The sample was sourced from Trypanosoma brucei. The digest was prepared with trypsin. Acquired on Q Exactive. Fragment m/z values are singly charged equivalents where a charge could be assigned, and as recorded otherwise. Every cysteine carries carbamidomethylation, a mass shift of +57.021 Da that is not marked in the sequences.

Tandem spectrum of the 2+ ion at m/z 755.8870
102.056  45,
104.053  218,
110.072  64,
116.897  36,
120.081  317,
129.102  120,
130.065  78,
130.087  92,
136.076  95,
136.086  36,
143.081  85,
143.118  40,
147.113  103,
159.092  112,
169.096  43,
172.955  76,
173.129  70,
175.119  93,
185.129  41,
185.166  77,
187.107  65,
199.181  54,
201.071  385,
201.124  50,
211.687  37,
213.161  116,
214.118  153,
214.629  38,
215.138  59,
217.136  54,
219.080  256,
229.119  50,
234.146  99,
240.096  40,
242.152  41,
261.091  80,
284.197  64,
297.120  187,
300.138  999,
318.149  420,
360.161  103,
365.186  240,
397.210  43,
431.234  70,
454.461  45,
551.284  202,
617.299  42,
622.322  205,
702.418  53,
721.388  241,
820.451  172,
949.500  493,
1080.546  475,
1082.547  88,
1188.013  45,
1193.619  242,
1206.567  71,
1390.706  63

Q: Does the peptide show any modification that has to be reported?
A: No, nothing to report.

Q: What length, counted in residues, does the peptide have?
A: Number of residues: 14.

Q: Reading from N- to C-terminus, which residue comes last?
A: K (lysine).

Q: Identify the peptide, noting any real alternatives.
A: MSVIMEVVASVMSK 99%

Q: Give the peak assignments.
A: 147.11: y_1 +K, 234.15: y_2 +S, 365.19: y_3 +M, 551.28: y_5 +SV, 622.32: y_6 +A, 721.39: y_7 +V, 820.45: y_8 +V, 949.50: y_9 +E, 1080.55: y_10 +M, 1193.62: y_11 +I, 219.08: b_2 +MS, 318.15: b_3 +V, 431.23: b_4 +I, 129.10: y_1-H2O, 130.09: y_1-NH3, 201.07: b_2-H2O, 300.14: b_3-H2O, 169.10: internal-SV-H2O, 185.17: internal-VI-CO, 187.11: internal-SV, 201.12: internal-EV-CO, 213.16: internal-VI, 229.12: internal-EV, 261.09: internal-ME, 360.16: internal-MEV, 102.06: Imm-E, 104.05: Imm-M

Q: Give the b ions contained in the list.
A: b2, b3 and b4.